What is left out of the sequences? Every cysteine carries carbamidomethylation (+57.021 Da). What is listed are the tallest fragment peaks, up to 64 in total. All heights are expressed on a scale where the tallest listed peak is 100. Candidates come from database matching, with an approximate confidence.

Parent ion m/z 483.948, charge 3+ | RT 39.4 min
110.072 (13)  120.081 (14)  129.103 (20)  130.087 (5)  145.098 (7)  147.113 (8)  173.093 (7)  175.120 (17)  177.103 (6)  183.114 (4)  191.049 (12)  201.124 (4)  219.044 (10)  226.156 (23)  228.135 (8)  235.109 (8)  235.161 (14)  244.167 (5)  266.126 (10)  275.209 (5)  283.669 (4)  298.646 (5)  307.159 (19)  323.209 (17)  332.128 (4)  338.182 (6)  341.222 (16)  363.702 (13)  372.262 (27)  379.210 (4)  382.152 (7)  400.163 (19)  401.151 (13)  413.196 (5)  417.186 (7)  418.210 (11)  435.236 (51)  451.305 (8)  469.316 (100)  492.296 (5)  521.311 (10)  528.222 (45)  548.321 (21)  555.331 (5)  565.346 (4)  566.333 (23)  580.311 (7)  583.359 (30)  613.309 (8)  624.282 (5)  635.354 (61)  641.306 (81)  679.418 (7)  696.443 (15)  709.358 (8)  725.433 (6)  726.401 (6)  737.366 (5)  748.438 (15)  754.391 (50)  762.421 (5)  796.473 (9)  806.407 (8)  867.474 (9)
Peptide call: DFHQLLLNPPKK (prob. 99%)
Modified residues: none | Formula: C68H108N18O17 | Share of listed intensity explained: 63% | Bonds covered: 9 of 11 | Protein match: Serine/threonine-protein phosphatase 6 regulatory subunit 2 (PPP6R2, O75170) | Residues: 314-325 | Measured neutral mass: 1448.822 Da | Residues the ladder does not order: D1-H3
Fragment assignments:
110.072 (13) [imm. H]  120.081 (14) [imm. F]  129.103 (20) [y1-H2O]  130.087 (5) [y1-NH3]  145.098 (7) [?]  147.113 (8) [y1]  173.093 (7) [?]  175.120 (17) [?]  177.103 (6) [?]  183.114 (4) [?]  191.049 (12) [?]  201.124 (4) [?]  219.044 (10) [?]  226.156 (23) [internal-PK]  228.135 (8) [internal-LN]  235.109 (8) [a2]  235.161 (14) [y4 2+]  244.167 (5) [?]  266.126 (10) [internal-HQ]  275.209 (5) [y2]  283.669 (4) [y5-NH3 2+]  298.646 (5) [?]  307.159 (19) [?]  323.209 (17) [internal-PPK]  332.128 (4) [?]  338.182 (6) [?]  341.222 (16) [internal-LLN]  363.702 (13) [?]  372.262 (27) [y3]  379.210 (4) [internal-HQL]  382.152 (7) [b3-H2O]  400.163 (19) [b3]  401.151 (13) [?]  413.196 (5) [internal-FHQ]  417.186 (7) [?]  418.210 (11) [?]  435.236 (51) [?]  451.305 (8) [y4-H2O]  469.316 (100) [y4]  492.296 (5) [internal-HQLL]  521.311 (10) [?]  528.222 (45) [b4]  548.321 (21) [?]  555.331 (5) [?]  565.346 (4) [?]  566.333 (23) [y5-NH3]  580.311 (7) [?]  583.359 (30) [y5]  613.309 (8) [a5]  624.282 (5) [b5-NH3]  635.354 (61) [?]  641.306 (81) [b5]  679.418 (7) [y6-NH3]  696.443 (15) [y6]  709.358 (8) [?]  725.433 (6) [?]  726.401 (6) [a6]  737.366 (5) [b6-NH3]  748.438 (15) [?]  754.391 (50) [b6]  762.421 (5) [?]  796.473 (9) [?]  806.407 (8) [?]  867.474 (9) [b7]

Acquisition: The sample was prepared from Homo sapiens. The peptides result from digestion with trypsin. Fragmentation used: HCD.